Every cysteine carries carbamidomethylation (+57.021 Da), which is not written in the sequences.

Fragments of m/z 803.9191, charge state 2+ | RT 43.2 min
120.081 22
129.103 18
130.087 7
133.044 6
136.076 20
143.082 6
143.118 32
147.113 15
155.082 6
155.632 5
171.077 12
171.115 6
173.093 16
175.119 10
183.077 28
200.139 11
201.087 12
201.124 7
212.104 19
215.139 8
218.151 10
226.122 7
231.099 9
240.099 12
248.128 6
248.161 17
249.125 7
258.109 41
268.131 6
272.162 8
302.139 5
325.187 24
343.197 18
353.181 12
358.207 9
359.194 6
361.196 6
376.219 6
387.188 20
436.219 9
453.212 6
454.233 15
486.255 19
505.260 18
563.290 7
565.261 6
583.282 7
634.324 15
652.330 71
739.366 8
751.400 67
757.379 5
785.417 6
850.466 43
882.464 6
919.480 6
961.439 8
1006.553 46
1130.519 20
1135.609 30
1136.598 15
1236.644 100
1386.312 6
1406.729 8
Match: EAGITEK[Formyl]VVFEQTK
Chance of being right: 90%
Other contenders: none
Modified residues: formylation on K7; Calculated monoisotopic mass: 1605.8250 Da; Cleavages seen: 12 of 13; Organism: Homo sapiens; Residues the ladder does not order: E1-A2
Labelled peaks:
120.081,imm(F)
129.103,y1-H2O
130.087,y1-NH3
147.113,y1
173.093,a2
183.077,b2-H2O
201.087,b2
215.139,IT internal
231.099,TE internal
240.099,b3-H2O
248.161,y2
258.109,b3
272.162,GIT internal
343.197,AGIT internal
353.181,b4-H2O
358.207,y3-H2O
359.194,y3-NH3
376.219,y3
387.188,TEK[Formyl] internal
454.233,b5-H2O
486.255,TEK[Formyl]V internal
505.260,y4
634.324,y5-H2O
652.330,y5
739.366,b7-H2O
751.400,y6
757.379,b7
850.466,y7
1006.553,y8
1135.609,y9
1236.644,y10

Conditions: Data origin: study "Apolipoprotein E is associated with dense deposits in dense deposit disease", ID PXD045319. Organism(s): Homo sapiens. Sample conditions: material: laser-microdissected glomeruli (FFPE kidney biopsy). For digestion, trypsin was used.